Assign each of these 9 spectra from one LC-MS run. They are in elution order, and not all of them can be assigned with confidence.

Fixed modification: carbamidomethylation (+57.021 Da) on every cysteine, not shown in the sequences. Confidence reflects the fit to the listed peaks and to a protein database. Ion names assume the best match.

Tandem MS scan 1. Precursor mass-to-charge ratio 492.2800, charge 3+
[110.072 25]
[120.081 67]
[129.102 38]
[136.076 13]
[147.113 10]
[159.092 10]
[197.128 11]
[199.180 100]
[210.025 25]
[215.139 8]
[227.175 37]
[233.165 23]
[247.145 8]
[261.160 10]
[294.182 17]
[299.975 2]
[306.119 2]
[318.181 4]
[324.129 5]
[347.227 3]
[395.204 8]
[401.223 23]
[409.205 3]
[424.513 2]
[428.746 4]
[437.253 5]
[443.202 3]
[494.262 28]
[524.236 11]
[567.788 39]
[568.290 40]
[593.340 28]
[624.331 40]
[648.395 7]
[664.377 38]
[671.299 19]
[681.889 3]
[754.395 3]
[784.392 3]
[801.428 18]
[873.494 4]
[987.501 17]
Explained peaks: {"395.204": "y3 +YGR", "593.340": "y5 +VV", "664.377": "y6 +A", "401.223": "y7++ +H", "987.501": "y9 +GE", "567.788": "y10++ +F", "624.331": "y11++ +L", "227.175": "b2 +II", "199.180": "a2", "233.165": "int. LF-CO", "261.160": "int. LF", "306.119": "int. GEH-H2O", "318.181": "int. LFG", "324.129": "int. GEH", "110.072": "Imm-H", "120.081": "Imm-F", "136.076": "Imm-Y", "568.290": "y10++ M+1"}
Peptide: IILFGEHAVVYGR as its M+1 isotope (0.99)

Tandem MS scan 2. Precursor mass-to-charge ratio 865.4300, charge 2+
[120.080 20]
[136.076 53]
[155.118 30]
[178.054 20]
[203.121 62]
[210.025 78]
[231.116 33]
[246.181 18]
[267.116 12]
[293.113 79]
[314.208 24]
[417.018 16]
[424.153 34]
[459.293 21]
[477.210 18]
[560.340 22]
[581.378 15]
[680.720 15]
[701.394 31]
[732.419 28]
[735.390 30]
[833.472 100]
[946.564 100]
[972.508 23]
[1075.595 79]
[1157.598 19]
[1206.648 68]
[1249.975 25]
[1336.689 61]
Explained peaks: {"246.181": "y2 +VK", "459.293": "y4 +NV", "560.340": "y5 +T", "732.419": "y7 +TA", "833.472": "y8 +T", "946.564": "y9 +I", "1075.595": "y10 +E", "1206.648": "y11 +M", "231.116": "b2 +VM", "203.121": "a2", "293.113": "int. YE", "424.153": "int. MYE", "136.076": "Imm-Y"}
Peptide: VMYEMEITTATNVVK as its M+1 isotope (0.99)

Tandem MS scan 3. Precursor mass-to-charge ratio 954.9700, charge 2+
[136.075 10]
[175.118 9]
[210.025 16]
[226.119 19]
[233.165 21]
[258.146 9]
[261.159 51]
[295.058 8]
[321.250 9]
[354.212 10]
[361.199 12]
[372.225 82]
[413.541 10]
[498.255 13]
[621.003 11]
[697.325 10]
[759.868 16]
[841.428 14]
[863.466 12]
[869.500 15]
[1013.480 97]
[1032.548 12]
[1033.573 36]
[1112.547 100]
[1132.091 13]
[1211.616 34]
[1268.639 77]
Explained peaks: {"175.118": "y1 +R", "361.199": "y2 +W", "498.255": "y3 +H", "841.428": "y6 +TEL", "1013.480": "y8 +GD", "1112.547": "y9 +V", "1211.616": "y10 +V", "1268.639": "y11 +G", "759.868": "y13++ +SY", "261.159": "b2 +LF", "697.325": "b6", "233.165": "a2", "136.075": "Imm-Y"}
Peptide: LFESYGVVGDTELHWR as its M+1 isotope (0.99)

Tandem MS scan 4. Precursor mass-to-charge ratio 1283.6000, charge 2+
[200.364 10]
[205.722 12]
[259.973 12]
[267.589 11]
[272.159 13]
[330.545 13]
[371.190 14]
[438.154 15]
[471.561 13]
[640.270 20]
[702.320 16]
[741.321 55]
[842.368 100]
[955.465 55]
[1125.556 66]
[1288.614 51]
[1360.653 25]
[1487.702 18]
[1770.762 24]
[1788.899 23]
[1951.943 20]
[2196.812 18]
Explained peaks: {"640.270": "y5", "741.321": "y6 +T", "842.368": "y7 +T", "955.465": "y8 +L", "1125.556": "y10 +GL", "1288.614": "y11 +Y", "1487.702": "y13 +QA", "272.159": "b3 +SAI", "371.190": "int. IEQ"}
Peptide: SAIEQSYANNQAYGLLTTCDAFK as its M+1 isotope (0.60); SAIEQSYANN[Deamidated]QAYGLLTTCDAFK (0.20); SAIEQSYAN[Deamidated]NQAYGLLTTCDAFK (0.05); another sequence or form (0.15)
Deamidation and a 13C precursor both add about 1 Da.

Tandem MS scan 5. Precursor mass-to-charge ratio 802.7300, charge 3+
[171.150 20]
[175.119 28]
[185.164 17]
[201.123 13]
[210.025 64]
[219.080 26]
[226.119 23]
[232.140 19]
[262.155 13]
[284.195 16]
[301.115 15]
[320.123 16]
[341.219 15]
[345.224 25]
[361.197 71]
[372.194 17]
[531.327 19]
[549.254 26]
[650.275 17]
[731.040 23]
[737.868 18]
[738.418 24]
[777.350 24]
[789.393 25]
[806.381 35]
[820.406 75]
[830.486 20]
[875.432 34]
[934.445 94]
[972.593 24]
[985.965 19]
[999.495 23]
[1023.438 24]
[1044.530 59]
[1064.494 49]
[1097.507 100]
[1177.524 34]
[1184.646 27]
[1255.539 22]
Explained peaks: {"175.119": "y1 +R", "232.140": "y2 +G", "345.224": "y3 +I", "806.381": "y7", "934.445": "y9 +GA", "1177.524": "y11 +NE", "372.194": "b3-H2O", "301.115": "int. NEG"}
Peptide: EFLANNDVIVINEGANTMDIGR as its M+1 isotope (0.65); EFLANN[Deamidated]DVIVINEGANTMDIGR (0.15); EFLAN[Deamidated]NDVIVINEGANTMDIGR (0.10)
Deamidation and a 13C precursor both add about 1 Da.

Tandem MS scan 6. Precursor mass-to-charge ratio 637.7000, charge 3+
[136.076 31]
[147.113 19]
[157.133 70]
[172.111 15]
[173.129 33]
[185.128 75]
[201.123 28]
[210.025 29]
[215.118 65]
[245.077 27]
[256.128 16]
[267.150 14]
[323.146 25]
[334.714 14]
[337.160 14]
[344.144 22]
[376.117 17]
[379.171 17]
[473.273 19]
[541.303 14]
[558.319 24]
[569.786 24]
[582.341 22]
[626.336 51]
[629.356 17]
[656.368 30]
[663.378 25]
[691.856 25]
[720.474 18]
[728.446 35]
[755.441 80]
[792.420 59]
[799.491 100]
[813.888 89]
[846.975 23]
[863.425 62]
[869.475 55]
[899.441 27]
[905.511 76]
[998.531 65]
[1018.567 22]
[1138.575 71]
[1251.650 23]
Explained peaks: {"147.113": "y1 +K", "728.446": "y6", "799.491": "y7 +A", "663.378": "y12++", "201.123": "b2 +SI", "656.368": "b6", "755.441": "b7 +V", "869.475": "b8 +N", "998.531": "b9 +E", "846.975": "b15++", "173.129": "a2"}
Peptide: SILRDAVNELALHFLAK as its M+1 isotope (0.99)

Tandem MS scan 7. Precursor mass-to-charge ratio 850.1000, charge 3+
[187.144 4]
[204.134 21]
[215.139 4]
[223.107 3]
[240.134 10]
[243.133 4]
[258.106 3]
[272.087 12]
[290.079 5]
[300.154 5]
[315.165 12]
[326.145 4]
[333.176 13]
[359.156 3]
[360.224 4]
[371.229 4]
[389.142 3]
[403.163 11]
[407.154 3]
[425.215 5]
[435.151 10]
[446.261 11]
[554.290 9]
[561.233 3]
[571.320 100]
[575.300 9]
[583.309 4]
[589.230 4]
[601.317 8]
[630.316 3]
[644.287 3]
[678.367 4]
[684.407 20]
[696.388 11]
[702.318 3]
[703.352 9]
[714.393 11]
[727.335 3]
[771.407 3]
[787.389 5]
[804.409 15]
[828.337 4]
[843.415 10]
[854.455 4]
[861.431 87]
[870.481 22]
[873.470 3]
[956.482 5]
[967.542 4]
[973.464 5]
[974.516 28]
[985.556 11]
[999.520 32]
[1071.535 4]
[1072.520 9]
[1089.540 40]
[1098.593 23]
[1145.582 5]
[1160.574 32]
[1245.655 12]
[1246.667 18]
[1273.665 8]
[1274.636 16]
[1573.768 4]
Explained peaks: {"204.134": "y2 +GK", "333.176": "y3 +E", "446.261": "y4 +L", "575.300": "y5 +E", "703.352": "y6 +Q", "804.409": "y7 +T", "861.431": "y8 +G", "974.516": "y9 +L", "1089.540": "y10 +D", "1160.574": "y11 +A", "1273.665": "y12 +L", "371.229": "b3 +EKL", "601.317": "b5 +ET", "714.393": "b6 +I", "985.556": "b9 +GTI", "1145.582": "b10 +C", "1274.636": "b11 +E", "1573.768": "b14 +LAD", "787.389": "b14++", "315.165": "y3-H2O", "843.415": "y8-H2O", "1071.535": "y10-H2O", "1072.520": "y10-NH3", "240.134": "b2-H2O", "583.309": "b5-H2O", "696.388": "b6-H2O", "854.455": "b8-H2O", "967.542": "b9-H2O", "187.144": "int. TI-CO", "215.139": "int. TI", "243.133": "int. LE", "258.106": "int. QE", "290.079": "int. CE", "300.154": "int. LAD", "359.156": "int. TQE", "403.163": "int. ICE"}
Peptide: EKLETIGTICELADLGTQELEGK as its M+1 isotope (0.99)

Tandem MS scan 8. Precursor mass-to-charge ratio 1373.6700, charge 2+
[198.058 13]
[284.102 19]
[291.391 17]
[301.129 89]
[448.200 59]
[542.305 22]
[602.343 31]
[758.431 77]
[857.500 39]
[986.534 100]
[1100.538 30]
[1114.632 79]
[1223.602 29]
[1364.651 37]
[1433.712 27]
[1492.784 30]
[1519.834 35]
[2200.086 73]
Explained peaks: {"602.343": "y5", "758.431": "y7 +GV", "857.500": "y8 +V", "986.534": "y9 +E", "1114.632": "y10 +K", "1519.834": "y13 +EYL", "2200.086": "y19", "1100.538": "y19++", "1223.602": "y21++ +FV", "301.129": "b2 +WN", "448.200": "b3 +F", "284.102": "b2-NH3", "1364.651": "precursor-H2O++"}
Peptide: WNFVSSEN[Deamidated]FDEYLKEVGVGWAIR (0.90)

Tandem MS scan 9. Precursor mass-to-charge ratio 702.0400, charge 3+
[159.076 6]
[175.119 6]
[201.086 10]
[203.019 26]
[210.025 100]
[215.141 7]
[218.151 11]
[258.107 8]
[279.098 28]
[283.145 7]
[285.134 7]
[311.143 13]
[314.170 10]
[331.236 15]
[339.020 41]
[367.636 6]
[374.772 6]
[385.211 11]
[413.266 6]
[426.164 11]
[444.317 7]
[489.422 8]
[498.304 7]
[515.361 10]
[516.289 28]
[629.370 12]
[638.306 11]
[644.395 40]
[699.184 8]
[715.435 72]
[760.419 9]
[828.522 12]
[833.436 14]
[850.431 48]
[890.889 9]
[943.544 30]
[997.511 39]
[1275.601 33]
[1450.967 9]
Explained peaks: {"218.151": "y2 +AK", "331.236": "y3 +L", "444.317": "y4 +I", "515.361": "y5 +A", "644.395": "y6 +E", "715.435": "y7 +A", "828.522": "y8 +L", "943.544": "y9 +D", "850.431": "b8", "997.511": "b9 +F", "1275.601": "b11 +YD", "638.306": "b11++", "201.086": "int. AE", "279.098": "int. YD", "314.170": "int. LAE", "385.211": "int. LAEA", "426.164": "int. FYD"}
Peptide: LNVHVDTAFYDLAEAILAK as its M+1 isotope (0.99)

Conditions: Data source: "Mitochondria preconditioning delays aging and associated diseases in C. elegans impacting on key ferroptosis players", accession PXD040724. Sample species: Caenorhabditis elegans. The sample: material: whole worms; extract: tryptic digest of worm lysate. The digesting enzyme was trypsin. Spectra were acquired on Q Exactive.